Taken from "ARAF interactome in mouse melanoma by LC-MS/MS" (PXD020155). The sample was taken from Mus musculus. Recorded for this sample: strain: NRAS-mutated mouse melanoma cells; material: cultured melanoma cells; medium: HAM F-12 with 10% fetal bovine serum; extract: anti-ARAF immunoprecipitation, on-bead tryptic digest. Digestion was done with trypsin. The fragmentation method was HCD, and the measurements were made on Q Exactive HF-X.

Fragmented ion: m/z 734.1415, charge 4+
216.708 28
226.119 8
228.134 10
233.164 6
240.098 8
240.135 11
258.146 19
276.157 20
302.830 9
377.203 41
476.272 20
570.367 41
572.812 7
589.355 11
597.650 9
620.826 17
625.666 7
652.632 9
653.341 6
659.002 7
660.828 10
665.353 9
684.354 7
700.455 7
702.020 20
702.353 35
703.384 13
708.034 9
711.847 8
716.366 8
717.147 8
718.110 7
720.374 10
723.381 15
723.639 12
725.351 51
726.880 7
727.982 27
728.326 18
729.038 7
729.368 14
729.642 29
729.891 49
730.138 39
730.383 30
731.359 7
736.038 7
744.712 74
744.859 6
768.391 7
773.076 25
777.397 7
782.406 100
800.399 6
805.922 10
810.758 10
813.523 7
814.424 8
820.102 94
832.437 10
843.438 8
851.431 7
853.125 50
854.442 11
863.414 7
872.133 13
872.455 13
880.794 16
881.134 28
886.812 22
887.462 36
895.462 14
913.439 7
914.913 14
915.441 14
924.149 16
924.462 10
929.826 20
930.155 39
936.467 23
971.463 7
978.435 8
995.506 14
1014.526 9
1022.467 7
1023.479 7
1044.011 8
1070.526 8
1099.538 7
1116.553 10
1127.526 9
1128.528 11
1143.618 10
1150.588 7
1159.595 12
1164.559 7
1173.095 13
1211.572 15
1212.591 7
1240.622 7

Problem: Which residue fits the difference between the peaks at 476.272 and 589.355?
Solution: The gap comes to 113.083. The residue that fits is leucine or isoleucine (L/I), residue mass 113.084.

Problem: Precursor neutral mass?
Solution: The m/z less the proton mass (1.00728), all multiplied by 4, is 2932.537 Da.

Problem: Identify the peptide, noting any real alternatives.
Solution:
1. ASNRRPSVYLPTREYPSEQIIVTEK - 99%

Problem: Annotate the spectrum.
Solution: 228.134 (b6^3) | 258.146 (y2-H2O) | 276.157 (y2) | 377.203 (y3) | 476.272 (y4) | 572.812 (b10^2) | 589.355 (y5) | 597.650 (b15^3) | 659.002 (b17^3) | 665.353 (b6-NH3) | 702.020 (b18^3) | 702.353 (b18^3 iso1) | 729.642 (parent-H2O^4) | 729.891 (parent-NH3^4) | 730.138 (parent-NH3^4 iso1) | 730.383 (parent-NH3^4 iso2) | 744.712 (b19^3) | 782.406 (b20^3) | 805.922 (b14-NH3^2) | 814.424 (b14^2) | 820.102 (b21^3) | 853.125 (b22^3) | 886.812 (b23^3) | 887.462 (b15-NH3^2) | 895.462 (y15^2) | 929.826 (b24^3) | 930.155 (b24^3 iso1) | 1014.526 (b9-NH3) | 1044.011 (b18-NH3^2) | 1116.553 (b19^2) | 1143.618 (y10) | 1173.095 (b20^2)

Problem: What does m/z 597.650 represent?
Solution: It is b15^3 at m/z 597.650: the first 15 residues (ASNRRPSVYLPTREY), charge 3+.

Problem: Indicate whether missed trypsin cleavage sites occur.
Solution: n = 2; after R4 and R13.

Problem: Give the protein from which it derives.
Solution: DET1- and DDB1-associated protein 1 (Dda1, Q9D9Z5), residues 27 to 51.

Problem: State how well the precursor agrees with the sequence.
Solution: The computed m/z is 734.1424; the error is therefore -1.3 ppm.